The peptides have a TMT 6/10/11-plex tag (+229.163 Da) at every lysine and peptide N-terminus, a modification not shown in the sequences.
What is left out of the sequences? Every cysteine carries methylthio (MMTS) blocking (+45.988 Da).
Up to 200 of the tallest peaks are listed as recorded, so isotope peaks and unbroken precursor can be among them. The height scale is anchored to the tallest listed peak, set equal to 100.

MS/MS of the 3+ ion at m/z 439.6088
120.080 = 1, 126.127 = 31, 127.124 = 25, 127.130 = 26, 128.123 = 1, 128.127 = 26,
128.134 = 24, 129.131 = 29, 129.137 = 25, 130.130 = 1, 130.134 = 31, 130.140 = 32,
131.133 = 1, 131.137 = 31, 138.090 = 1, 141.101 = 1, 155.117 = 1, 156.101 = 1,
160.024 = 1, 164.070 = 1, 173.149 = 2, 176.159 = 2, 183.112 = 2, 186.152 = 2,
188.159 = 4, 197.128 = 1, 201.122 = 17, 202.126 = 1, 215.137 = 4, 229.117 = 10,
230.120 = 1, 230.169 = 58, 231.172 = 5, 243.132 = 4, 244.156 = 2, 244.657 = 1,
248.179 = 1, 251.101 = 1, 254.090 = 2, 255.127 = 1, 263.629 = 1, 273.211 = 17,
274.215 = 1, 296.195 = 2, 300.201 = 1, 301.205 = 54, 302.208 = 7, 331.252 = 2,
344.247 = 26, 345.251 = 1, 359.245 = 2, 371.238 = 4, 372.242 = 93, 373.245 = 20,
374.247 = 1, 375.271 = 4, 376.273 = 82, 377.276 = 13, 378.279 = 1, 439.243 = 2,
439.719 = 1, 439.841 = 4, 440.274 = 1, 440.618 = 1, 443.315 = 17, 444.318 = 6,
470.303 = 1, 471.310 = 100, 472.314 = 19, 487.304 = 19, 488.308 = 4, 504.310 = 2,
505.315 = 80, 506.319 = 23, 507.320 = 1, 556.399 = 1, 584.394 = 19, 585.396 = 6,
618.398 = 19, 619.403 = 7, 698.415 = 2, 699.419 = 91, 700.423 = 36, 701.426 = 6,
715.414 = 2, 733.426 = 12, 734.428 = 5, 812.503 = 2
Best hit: AAVLDLEK
Match confidence: near certain, 99%
Also possible: none
Modified residues: only the fixed ones
Molecular formula: C54[13C]8H107N11[15N]2O17
Theoretical neutral mass: 1315.8117 Da
Error: -5.4 ppm
Matched intensity: 96%
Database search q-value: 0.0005
Measured neutral mass: 1315.805 Da
Order not fixed by the main ion series: none
Peak identities: 126.127 is reporter ion, 127.124 is reporter ion, 127.130 is reporter ion, 128.123 is reporter ion, 128.127 is reporter ion, 128.134 is reporter ion, 129.131 is reporter ion, 129.137 is reporter ion, 130.130 is reporter ion, 130.134 is reporter ion, 130.140 is reporter ion, 131.133 is reporter ion, 131.137 is reporter ion, 201.122 is int. LD-CO, 202.126 is int. LD-CO iso1, 215.137 is int. LE-CO, 229.117 is int. LD, 230.120 is int. LD iso1, 230.169 is whole tag, 231.172 is whole tag iso1, 243.132 is int. LE, 244.156 is y2-H2O(2+), 244.657 is y2-H2O(2+) iso1, 273.211 is a1, 274.215 is a1 iso1, 301.205 is b1, 302.208 is b1 iso1, 344.247 is a2, 345.251 is a2 iso1, 359.245 is y1-NH3, 372.242 is b2, 373.245 is b2 iso1, 374.247 is b2 iso2, 376.273 is y1, 377.276 is y1 iso1, 378.279 is y1 iso2, 443.315 is a3, 444.318 is a3 iso1, 471.310 is b3, 472.314 is b3 iso1, 487.304 is y2-H2O, 488.308 is y2-H2O iso1, 505.315 is y2, 506.319 is y2 iso1, 507.320 is y2 iso2, 556.399 is a4, 584.394 is b4, 585.396 is b4 iso1, 618.398 is y3, 619.403 is y3 iso1, 699.419 is b5, 700.423 is b5 iso1, 701.426 is b5 iso2, 715.414 is y4-H2O, 733.426 is y4, 734.428 is y4 iso1, 812.503 is b6

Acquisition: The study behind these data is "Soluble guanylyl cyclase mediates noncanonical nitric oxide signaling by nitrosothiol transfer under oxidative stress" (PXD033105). The study's record names Mus musculus and Rattus norvegicus. Peptides were generated by digestion with trypsin. These spectra were measured on Q Exactive HF.